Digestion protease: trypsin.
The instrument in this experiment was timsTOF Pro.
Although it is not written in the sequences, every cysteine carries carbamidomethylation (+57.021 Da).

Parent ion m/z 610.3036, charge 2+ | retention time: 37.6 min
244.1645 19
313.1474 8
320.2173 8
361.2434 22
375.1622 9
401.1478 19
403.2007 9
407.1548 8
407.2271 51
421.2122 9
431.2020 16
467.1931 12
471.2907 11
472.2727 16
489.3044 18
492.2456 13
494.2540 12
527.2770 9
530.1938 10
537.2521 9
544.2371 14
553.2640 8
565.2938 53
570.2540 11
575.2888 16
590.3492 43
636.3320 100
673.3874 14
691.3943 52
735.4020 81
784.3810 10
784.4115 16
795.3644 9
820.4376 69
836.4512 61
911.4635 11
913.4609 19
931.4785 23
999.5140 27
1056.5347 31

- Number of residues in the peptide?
  Residue count: 11.

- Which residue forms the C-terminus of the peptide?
  Residue: lysine (K).

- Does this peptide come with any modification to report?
  No.

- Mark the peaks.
  244.1645 y2, 407.2271 y3, 494.2540 y4, 565.2938 y5, 636.3320 y6, 735.4020 y7, 836.4512 y8, 999.5140 y9, 1056.5347 y10, 467.1931 b4-H2O, 795.3644 b8-H2O

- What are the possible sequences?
  1. YGYTVAASYPK, 99%

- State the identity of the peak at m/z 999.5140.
  m/z: 999.5140 | Ion: y9 | Description: the last 9 residues (YTVAASYPK), charge 1+

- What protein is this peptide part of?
  Inter-alpha-trypsin inhibitor heavy chain H3 (LOC122138862, A0A9R0A8N9, Cyprinus carpio), residues 647 to 657; the same sequence is also encoded elsewhere (other genes: 1).

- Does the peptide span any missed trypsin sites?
  There are none.

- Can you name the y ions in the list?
  y2, y3, y4, y5, y6, y7, y8, y9 and y10.